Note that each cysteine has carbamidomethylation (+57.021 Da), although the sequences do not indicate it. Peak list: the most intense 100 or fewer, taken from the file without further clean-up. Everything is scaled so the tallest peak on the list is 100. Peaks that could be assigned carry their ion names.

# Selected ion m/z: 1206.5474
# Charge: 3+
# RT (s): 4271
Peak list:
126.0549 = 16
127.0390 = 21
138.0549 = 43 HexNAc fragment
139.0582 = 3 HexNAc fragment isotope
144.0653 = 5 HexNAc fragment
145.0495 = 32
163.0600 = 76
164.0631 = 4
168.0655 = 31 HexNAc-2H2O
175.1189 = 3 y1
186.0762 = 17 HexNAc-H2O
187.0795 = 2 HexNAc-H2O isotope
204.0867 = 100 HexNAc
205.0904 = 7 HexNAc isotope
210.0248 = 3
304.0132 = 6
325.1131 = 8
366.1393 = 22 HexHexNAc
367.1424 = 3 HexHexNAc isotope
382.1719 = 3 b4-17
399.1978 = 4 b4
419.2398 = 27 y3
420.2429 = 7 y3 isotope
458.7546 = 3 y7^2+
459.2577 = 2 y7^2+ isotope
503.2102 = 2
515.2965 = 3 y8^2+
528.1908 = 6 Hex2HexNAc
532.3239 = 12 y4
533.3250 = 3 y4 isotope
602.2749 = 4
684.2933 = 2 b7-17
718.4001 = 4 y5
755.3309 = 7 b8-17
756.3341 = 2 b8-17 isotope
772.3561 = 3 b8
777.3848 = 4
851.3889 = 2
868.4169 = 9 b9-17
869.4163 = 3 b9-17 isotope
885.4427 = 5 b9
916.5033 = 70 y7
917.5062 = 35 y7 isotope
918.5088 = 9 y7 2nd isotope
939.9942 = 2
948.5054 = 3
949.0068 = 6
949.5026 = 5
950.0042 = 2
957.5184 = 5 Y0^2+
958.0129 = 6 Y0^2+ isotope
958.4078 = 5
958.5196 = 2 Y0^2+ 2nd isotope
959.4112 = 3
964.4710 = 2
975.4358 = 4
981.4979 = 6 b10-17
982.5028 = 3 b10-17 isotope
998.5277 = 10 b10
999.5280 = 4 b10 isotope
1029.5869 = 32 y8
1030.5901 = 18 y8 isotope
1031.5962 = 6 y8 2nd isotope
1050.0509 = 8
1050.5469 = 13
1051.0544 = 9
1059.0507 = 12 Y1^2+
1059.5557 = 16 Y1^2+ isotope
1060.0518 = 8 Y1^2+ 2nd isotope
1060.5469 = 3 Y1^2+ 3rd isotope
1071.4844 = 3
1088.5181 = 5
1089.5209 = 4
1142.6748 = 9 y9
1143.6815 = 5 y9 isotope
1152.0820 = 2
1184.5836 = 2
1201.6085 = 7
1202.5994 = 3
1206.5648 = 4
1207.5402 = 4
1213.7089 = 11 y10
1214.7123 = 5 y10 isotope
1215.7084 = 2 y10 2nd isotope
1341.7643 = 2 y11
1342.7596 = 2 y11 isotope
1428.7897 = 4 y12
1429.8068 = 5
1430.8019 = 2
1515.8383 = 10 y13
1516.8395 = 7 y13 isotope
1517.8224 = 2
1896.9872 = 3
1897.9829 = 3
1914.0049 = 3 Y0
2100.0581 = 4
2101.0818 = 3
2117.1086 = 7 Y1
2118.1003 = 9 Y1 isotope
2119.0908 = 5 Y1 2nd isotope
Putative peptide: QGN[+1702.5813]VSSQAILPTWLPFR via the M+1 peak, probability 0.90
Elemental formula: C152H242N26O74; Monoisotopic mass: 3615.5973 Da; Source protein: Zona pellucida sperm-binding protein 3 (ZP3, P21754); Residues: 145-161; Taxon: Homo sapiens; Observed mass: 3616.620 Da (M+1 peak); Stretches of unproven order: Q1-V4, P11-T12, P15-F16

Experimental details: Taxonomy: Homo sapiens. enzyme=trypsin. Tandem mass spectra were obtained on Q Exactive HF by means of HCD fragmentation.